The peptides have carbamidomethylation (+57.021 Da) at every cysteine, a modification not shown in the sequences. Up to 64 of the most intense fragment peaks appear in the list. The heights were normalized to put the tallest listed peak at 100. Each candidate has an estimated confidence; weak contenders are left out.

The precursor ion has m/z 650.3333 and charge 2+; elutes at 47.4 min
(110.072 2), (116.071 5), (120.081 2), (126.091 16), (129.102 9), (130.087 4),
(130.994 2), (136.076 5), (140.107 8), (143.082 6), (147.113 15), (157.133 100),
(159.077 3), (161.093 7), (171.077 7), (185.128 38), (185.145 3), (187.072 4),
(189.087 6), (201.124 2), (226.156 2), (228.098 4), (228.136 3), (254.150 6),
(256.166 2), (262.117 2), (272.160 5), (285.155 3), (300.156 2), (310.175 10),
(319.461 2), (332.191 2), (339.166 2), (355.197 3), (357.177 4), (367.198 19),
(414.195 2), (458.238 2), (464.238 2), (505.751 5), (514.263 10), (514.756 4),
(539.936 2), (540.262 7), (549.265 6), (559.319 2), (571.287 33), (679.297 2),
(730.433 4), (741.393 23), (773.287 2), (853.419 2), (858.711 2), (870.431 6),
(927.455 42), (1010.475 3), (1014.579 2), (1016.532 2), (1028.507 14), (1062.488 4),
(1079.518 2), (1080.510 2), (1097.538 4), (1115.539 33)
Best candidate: ALSTGEK(ac)GFGYK
Certainty: confident, 99%
PTMs: acetylation on K7
Molecular formula: C59H90N14O19
Theoretical neutral mass: 1298.6507 Da
Explained intensity: 83%
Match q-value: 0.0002
Protein: Peptidyl-prolyl cis-trans isomerase A (Ppia, P17742)
Organism: Mus musculus
Precursor neutral mass: 1298.652 Da
Order not fixed by the main ion series: A1-L2
Ions assigned: {"157.133": "a2", "927.455": "y8", "185.128": "b2", "571.287": "y5", "1115.539": "y10", "741.393": "y6", "367.198": "y3", "126.091": "K(ac)-NH3 immonium", "147.113": "y1", "1028.507": "y9", "514.263": "y4", "310.175": "y2", "129.102": "y1-H2O", "171.077": "int. ST-H2O", "161.093": "int. ST-CO", "254.150": "b3-H2O", "189.087": "int. ST", "870.431": "y7", "549.265": "y10-H2O^2", "136.076": "Y immonium", "272.160": "b3", "505.751": "y9-H2O^2", "357.177": "int. GEK(ac)", "130.087": "y1-NH3", "514.756": "y9^2", "187.072": "int. GE", "159.077": "int. TG", "228.136": "int. K(ac)G", "355.197": "b4-H2O", "120.081": "F immonium", "262.117": "int. GFG", "339.166": "int. GEK(ac)-H2O", "201.124": "int. LS", "300.156": "int. EK(ac)"}

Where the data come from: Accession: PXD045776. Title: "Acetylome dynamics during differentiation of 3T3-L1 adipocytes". organism=Mus musculus. Proteolysis was carried out with trypsin. Measured on Q Exactive HF.